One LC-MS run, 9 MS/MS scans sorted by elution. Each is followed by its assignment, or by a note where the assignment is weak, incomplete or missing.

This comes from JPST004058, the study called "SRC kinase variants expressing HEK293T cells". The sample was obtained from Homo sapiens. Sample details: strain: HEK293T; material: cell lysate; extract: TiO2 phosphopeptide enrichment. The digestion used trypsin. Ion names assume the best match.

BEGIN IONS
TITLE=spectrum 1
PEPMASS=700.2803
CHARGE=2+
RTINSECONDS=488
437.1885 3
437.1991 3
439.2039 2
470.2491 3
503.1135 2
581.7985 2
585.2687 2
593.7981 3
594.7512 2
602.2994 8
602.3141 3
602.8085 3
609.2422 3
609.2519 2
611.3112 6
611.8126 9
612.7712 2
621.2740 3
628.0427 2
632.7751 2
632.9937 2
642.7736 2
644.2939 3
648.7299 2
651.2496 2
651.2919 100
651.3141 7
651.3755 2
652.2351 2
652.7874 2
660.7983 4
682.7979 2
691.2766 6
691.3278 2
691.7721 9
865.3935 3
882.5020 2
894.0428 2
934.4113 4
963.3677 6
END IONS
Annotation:
- y4, 470.25
- y5, 585.27
- y8, 963.37
- b3, 437.19
- y8-H3PO4, 865.39
- y10-H3PO4^2+, 594.75
- p-H3PO4^2+, 651.29
- p-H2O^2+, 691.28
- p-NH3^2+, 691.77
Top candidate: LRS[Phospho]PS[Phospho]NDSAHR, probability 65%; LRS[Phospho]PSNDS[Phospho]AHR, probability 25%
Localization is not certain.

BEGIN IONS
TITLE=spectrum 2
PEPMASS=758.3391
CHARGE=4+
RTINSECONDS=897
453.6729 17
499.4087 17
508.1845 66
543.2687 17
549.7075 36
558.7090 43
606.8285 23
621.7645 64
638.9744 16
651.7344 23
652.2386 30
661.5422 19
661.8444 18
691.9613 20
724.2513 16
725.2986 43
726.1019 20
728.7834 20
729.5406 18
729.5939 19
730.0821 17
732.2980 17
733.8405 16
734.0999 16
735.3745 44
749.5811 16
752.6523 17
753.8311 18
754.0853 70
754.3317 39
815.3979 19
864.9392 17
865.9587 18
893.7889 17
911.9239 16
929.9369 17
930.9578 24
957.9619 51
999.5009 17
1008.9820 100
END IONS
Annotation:
- y14^2+, 735.37
- y16^3+, 543.27
- y17^2+, 864.94
- y19^2+, 957.96
- y19^3+, 638.97
- b8^2+, 508.18
- b9^2+, 558.71
- b11^2+, 651.73
- y13-H2O^2+, 661.84
- b9-H2O^2+, 549.71
- b13-H2O^2+, 728.78
- b14-H3PO4^2+, 732.30
- p-H3PO4^4+, 733.84
- p-H2O^4+, 753.83
- p-NH3^4+, 754.09
- b11^2+ M+1, 652.24
- p-NH3^4+ M+1, 754.33
Top candidate: S[Phospho]HSHTQEQTGETASEEQRPGGPSANVTK, probability 30%; SHS[Phospho]HTQEQTGETASEEQRPGGPSANVTK, probability 20%; SHSHT[Phospho]QEQTGETASEEQRPGGPSANVTK, probability 10%; something unlisted, probability 40%
Localization is not certain.

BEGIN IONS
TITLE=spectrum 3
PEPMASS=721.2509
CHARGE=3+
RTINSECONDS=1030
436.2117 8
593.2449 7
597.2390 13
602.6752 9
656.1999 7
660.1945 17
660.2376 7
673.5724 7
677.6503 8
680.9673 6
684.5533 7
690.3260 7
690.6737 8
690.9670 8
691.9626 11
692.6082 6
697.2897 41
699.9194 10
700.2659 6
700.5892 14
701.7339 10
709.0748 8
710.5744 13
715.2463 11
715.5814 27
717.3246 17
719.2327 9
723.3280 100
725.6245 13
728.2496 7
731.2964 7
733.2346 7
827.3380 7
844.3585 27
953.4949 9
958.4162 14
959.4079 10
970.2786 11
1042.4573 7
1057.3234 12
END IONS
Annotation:
- y4, 436.21
- y6, 697.29
- y7, 844.36
- y8, 958.42
- b9, 970.28
- b10, 1057.32
- b11^2+, 602.68
- b13^2+, 733.23
- y7-NH3, 827.34
- p-CH4SO^3+, 699.92
- p-H2O^3+, 715.25
- p-NH3^3+, 715.58
Top candidate: GGHMDDGGY[Phospho]SM[Oxidation]NFNM[Oxidation]SSSR, probability 80%; GGHM[Oxidation]DDGGY[Phospho]SMNFNM[Oxidation]SSSR, probability 10%
Localization is not certain.

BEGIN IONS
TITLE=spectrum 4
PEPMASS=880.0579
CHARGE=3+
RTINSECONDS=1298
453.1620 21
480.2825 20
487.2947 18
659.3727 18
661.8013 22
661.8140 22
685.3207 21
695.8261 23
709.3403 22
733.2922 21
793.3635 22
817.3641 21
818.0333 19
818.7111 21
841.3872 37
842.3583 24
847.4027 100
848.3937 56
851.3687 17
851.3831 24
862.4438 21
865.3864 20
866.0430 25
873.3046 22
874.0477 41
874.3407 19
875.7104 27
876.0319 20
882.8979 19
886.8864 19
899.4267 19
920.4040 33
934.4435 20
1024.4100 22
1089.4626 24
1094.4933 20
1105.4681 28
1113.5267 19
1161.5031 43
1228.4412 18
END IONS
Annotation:
- y4, 487.29
- y20^2+, 1161.50
- y21^3+, 817.36
- b12^2+, 661.81
- y13-H3PO4^2+, 709.34
- y15-NH3^2+, 842.36
- y17-H3PO4^2+, 934.44
- b8-H2O, 920.40
- p-H3PO4^3+, 847.40
- p-H2O^3+, 874.05
Top candidate: STQIENQHQGAQDTSDLMS[Phospho]PSKR, probability 50%; STQIENQHQGAQDTS[Phospho]DLMSPSKR, probability 5%; something unlisted, probability 45%
Localization is not certain.

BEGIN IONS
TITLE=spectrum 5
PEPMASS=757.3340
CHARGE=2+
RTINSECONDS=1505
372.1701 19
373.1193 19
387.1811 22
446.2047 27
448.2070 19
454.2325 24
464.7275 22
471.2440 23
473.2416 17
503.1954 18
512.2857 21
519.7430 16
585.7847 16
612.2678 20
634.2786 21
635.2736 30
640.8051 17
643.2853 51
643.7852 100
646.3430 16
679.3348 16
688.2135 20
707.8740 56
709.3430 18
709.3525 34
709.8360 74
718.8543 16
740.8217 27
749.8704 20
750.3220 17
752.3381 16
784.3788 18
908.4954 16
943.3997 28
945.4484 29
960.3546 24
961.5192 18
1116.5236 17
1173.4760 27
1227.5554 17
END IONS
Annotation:
- y5, 646.34
- y10^2+, 643.29
- b4, 471.24
- y3-NH3, 387.18
- y8-H3PO4, 945.45
- y10-H2O^2+, 634.28
Top candidate: VEIET[Phospho]SEEIQEK, probability 55%; VEIETS[Phospho]EEIQEK, probability 35%
Localization is not certain.

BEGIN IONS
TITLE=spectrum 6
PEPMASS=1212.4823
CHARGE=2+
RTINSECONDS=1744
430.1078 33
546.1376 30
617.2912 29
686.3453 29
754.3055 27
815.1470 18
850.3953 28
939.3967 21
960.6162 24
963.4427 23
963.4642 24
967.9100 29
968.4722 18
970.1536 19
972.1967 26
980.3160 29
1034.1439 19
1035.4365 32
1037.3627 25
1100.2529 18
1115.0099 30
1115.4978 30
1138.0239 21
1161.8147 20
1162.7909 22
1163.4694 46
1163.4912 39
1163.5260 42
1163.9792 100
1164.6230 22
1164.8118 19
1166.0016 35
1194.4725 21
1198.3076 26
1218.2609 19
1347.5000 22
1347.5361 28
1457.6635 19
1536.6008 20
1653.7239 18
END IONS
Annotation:
- y6, 686.35
- y9, 963.44
- b9-H3PO4, 1037.36
- p-H3PO4^2+, 1163.49
Top candidate: SC[Carbamidomethyl]DELS[Phospho]PVS[Phospho]PTQGGYPSEPTR, probability 25%; S[Phospho]C[Carbamidomethyl]DELSPVS[Phospho]PTQGGYPSEPTR, probability 15%; S[Phospho]C[Carbamidomethyl]DELS[Phospho]PVSPTQGGYPSEPTR, probability 10%; something unlisted, probability 50%
Localization is not certain.

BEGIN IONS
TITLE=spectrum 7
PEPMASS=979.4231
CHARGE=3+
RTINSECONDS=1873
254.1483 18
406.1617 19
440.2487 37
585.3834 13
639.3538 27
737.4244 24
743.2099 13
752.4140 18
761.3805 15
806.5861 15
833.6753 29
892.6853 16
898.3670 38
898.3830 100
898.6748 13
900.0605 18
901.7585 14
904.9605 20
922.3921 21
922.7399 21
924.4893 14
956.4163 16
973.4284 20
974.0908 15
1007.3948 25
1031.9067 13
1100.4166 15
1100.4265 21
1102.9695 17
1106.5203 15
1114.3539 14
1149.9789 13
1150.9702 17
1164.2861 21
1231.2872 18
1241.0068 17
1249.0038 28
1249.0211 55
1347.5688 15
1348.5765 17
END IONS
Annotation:
- y8, 761.38
- y18^2+, 1007.39
- y20^2+, 1100.43
- y21^2+, 1149.98
- y23^2+, 1249.00
- y25^3+, 898.38
- b5, 440.25
- b8, 737.42
- b19^2+, 1031.91
- p-H2O^3+, 973.43
Top candidate: ATAPVPTVGEGY[Phospho]GY[Phospho]GHESELSQASAAAR, probability 55%; something unlisted, probability 45%

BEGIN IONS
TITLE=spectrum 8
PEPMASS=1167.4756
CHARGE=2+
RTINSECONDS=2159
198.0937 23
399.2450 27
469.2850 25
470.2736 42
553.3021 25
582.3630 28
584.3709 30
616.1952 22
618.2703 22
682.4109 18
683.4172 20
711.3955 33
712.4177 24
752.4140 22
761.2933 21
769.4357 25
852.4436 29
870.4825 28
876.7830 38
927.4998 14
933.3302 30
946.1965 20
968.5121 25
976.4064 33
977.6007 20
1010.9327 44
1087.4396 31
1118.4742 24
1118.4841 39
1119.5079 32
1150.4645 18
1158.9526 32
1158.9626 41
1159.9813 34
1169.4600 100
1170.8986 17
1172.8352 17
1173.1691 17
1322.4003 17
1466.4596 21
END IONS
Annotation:
- y16^2+, 876.78
- y17^2+, 933.33
- b5, 469.29
- b6, 582.36
- b7, 711.40
- y19-H3PO4^2+, 976.41
- b9-NH3, 852.44
- p-H3PO4^2+, 1118.48
- p-NH3^2+, 1158.95
Top candidate: NGILAIEGTGSDVDDDM[Oxidation]S[Phospho]GDEK, probability 55%; something unlisted, probability 45%

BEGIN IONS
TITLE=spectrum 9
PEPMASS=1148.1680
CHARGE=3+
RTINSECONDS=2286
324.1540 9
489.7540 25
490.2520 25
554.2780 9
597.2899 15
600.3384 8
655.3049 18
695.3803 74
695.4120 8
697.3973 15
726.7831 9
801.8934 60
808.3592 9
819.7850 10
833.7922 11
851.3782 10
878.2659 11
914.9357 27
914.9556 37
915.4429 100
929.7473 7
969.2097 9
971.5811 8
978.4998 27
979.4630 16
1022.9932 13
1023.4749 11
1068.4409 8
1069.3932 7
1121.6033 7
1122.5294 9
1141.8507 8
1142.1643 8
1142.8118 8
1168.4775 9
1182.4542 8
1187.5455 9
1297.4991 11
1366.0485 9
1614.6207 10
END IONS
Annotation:
- y7, 695.38
- y10, 978.50
- y10^2+, 489.75
- y11^2+, 554.28
- y13^2+, 655.30
- y16^2+, 801.89
- y18^2+, 914.94
- y19^2+, 979.46
- y20^2+, 1022.99
- y23^2+, 1187.55
- b9, 1069.39
- b10, 1182.45
- b11, 1297.50
- b14, 1614.62
- p-H2O^3+, 1142.16
- internal PEP, 324.15
- y10^2+ M+1, 490.25
Top candidate: DPDSNPY[Phospho]SLLDTSEPEPPVDSEPGEPPPASAR, probability 90%
Share of listed intensity explained: 51%; Bond coverage: 11 of 31